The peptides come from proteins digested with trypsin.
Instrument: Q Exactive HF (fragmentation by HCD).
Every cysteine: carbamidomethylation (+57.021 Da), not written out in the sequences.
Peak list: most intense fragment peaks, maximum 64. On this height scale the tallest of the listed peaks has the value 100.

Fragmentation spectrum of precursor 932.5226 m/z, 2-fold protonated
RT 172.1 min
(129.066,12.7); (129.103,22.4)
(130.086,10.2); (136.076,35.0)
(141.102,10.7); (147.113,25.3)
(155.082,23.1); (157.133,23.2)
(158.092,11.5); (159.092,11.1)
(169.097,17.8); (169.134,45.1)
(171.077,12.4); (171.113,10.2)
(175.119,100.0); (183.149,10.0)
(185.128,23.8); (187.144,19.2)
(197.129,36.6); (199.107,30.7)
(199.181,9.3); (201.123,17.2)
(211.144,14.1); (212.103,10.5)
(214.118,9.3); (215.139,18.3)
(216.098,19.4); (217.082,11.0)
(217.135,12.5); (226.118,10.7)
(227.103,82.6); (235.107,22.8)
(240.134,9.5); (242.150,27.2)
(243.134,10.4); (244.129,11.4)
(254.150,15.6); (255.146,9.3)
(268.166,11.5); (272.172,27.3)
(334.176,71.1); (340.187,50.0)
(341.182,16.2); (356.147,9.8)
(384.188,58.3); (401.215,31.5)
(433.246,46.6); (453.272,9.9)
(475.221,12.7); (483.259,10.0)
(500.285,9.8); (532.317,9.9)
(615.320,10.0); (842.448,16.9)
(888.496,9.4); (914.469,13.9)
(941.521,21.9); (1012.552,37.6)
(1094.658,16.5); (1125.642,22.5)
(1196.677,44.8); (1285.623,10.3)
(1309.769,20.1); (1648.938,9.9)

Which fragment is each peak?
158.092: y1-17
175.119: y1
216.098: b2
255.146: y2-17
272.172: y2
340.187: int(PEL)
453.272: int(PELI)
615.320: y5
842.448: y7
941.521: y8
1012.552: y9
1125.642: y10
1196.677: y11
1309.769: y12
1648.938: y15

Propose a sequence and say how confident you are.
* NTPELIALAVNLTQNPR (confidence 99%)

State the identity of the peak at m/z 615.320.
m/z 615.320, ion y5, the last 5 residues (TQNPR), charge 1+.

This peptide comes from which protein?
Kinesin associated protein (KAP, Q5G8B9), residues 516 to 532.

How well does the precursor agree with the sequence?
Expected m/z 932.5180; deviation +5.0 ppm.

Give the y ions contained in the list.
y1, y2, y5, y7, y8, y9, y10, y11, y12 and y15.